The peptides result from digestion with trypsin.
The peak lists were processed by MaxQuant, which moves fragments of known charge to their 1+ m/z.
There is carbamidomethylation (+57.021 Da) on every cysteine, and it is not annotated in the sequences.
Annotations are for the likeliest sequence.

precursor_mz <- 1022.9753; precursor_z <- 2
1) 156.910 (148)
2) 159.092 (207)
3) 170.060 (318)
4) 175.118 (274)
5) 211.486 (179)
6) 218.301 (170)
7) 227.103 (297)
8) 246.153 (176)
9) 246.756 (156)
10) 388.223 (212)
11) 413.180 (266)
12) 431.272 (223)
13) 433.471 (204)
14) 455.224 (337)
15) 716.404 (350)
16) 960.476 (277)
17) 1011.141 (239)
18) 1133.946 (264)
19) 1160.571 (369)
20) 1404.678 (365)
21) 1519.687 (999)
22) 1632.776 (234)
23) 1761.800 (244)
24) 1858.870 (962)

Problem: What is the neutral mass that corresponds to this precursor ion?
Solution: The value is 2043.936 Da, the product of (m/z − 1.00728) and 2.

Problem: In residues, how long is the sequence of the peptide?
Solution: A total of 17 residues.

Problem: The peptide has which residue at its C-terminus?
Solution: Arginine [R].

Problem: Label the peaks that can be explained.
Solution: 175.118 y1 +R, 431.272 y3 +QK, 716.404 y6 +LGD, 960.476 y8 +ED, 1160.571 y10 +SI, 1404.678 y12 +ED, 1519.687 y13 +D, 1632.776 y14 +I, 1761.800 y15 +E, 1858.870 y16 +P, 413.180 b3 +WPE, 227.103 int(PE), 159.092 W immonium

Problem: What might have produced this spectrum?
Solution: WPEIDEDSIEDLGDQKR
Confidence: 99%
Also possible: none

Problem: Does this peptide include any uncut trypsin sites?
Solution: 1 altogether: after K16.